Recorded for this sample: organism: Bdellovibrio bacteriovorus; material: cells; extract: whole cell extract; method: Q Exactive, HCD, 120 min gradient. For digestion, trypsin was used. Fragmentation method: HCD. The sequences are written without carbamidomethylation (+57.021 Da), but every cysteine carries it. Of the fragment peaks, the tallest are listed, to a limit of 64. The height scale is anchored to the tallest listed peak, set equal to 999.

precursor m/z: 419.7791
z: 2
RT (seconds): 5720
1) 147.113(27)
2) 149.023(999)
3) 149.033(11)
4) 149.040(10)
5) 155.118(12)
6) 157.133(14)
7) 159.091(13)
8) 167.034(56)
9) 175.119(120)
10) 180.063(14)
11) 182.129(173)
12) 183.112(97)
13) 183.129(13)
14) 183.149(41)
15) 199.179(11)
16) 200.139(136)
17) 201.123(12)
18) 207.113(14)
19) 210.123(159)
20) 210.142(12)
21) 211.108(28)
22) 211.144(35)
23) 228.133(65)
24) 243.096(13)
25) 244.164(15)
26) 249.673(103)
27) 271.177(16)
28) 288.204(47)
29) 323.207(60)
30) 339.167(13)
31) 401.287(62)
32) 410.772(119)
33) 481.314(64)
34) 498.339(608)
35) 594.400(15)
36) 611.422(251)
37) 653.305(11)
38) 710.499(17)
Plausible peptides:
* QVIPLLR [high]
Formula: C39H71N11O9; Precursor error: +0.0 ppm; Order not fixed by the main ion series: none
Interpreted peaks: {"y1": 175.12, "int IP-28": 183.15, "a2": 200.14, "b2-18": 210.12, "b2-17": 211.11, "int IP": 211.14, "b2": 228.13, "y4(2+)": 249.67, "y2-17": 271.18, "y2": 288.20, "b3-18": 323.21, "y3": 401.29, "precursor-18(2+)": 410.77, "y4-17": 481.31, "y4": 498.34, "y5-17": 594.40, "y5": 611.42, "y6": 710.50}